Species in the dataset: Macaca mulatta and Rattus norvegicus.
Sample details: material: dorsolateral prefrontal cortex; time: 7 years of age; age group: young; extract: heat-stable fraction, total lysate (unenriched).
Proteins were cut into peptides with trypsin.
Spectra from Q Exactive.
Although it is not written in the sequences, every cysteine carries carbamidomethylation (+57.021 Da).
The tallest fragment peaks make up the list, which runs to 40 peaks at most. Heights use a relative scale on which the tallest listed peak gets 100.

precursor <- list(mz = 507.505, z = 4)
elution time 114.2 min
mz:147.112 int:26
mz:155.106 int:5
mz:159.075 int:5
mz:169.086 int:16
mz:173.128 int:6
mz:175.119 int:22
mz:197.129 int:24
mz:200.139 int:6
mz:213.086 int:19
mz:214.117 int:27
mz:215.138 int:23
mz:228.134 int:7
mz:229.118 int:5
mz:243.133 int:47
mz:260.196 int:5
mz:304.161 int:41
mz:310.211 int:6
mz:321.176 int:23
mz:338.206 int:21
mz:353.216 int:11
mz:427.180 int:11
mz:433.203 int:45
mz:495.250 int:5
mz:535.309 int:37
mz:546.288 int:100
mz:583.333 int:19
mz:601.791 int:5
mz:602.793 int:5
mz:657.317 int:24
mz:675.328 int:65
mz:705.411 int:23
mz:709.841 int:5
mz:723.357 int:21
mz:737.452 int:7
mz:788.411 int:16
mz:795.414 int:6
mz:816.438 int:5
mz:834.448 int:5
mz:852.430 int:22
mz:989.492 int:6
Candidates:
#1 VNIDAPDVDVHGPDWHLK [90%]
Mods: none
Share of listed intensity explained: 15%
Bonds covered: 7 of 17
Measured neutral mass: 2025.991 Da
Peak labels:
y1+ 147.11
b2+ 214.12
y2+ 260.20
y8++ 495.25
y4+ 583.33
y6+ 795.41
y7+ 852.43
y8+ 989.49